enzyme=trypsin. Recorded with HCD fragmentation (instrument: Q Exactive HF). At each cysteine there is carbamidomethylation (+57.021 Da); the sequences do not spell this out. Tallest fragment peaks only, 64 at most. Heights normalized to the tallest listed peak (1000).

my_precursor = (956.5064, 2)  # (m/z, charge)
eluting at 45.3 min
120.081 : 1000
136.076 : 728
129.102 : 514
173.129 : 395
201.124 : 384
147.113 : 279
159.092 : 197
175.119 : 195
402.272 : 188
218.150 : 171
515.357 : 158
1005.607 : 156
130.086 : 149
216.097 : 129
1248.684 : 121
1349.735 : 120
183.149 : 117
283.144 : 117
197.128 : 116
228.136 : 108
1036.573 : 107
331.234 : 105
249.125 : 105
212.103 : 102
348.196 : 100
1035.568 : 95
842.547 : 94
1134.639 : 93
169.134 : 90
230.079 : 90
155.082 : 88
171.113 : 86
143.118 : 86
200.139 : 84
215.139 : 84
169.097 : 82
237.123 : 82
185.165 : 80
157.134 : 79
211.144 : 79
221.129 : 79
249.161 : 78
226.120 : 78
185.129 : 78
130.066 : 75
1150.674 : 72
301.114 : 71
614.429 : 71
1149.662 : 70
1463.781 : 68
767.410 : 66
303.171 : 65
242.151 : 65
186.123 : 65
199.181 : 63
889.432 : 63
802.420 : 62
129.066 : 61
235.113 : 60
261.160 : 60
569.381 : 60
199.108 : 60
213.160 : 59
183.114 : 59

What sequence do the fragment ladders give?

Precursor: m/z 956.5064; charge: 2+; neutral mass: 1910.998 Da.

y ions read from the C-terminal end; the starting point is water plus a proton (19.018):
y1 147.113: +128.095 = K
y2 218.150: +71.037 = A
y3 331.234: +113.084 = L/I
y4 402.272: +71.038 = A
y5 515.357: +113.085 = L/I
y6 614.429: +99.072 = V
y8 842.547: +228.118 = possibly D + L/I, or E + V (order not shown)
y9 1005.607: +163.060 = Y
y10 1134.639: +129.032 = E
y11 1248.684: +114.045 = N
y12 1349.735: +101.051 = T
y13 1463.781: +114.046 = N
Interval from the last y ion to the full peptide (MH+): 448.22 = unidentified residues

The b-ion series, read from the N-terminus, with a start of 1.007 (one proton):
b2 201.124: +200.117 = possibly L/I + S, or T + V (order not shown)
b3 348.196: +147.072 = F

Between the cleavages of b 348.196 and y 1463.781, by the precursor mass: 101.04 = T

From these steps alone: (200.117 Da)FTNTNEY(228.118 Da)VLALAK. Read L as L or I.

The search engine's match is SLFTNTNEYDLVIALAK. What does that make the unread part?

Gap 200.117 -> SL (200.116)
Gap 228.118 -> DL (228.111)
Peptide mass: 1910.999 Da (calculated).

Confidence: 99%
Interpreted peaks: 147.113 -> y1, 218.150 -> y2, 331.234 -> y3, 402.272 -> y4, 515.357 -> y5, 614.429 -> y6, 842.547 -> y8, 1005.607 -> y9, 1134.639 -> y10, 1248.684 -> y11, 1349.735 -> y12, 1463.781 -> y13, 201.124 -> b2, 348.196 -> b3, 129.102 -> y1-H2O, 130.086 -> y1-NH3, 200.139 -> y2-H2O, 183.114 -> b2-H2O, 173.129 -> a2, 157.134 -> int(IA-CO), 185.129 -> int(IA), 185.165 -> int(LV-CO), 213.160 -> int(LV), 216.097 -> int(TN), 221.129 -> int(FT-CO), 249.125 -> int(FT), 261.160 -> int(LF), 120.081 -> imm. F, 136.076 -> imm. Y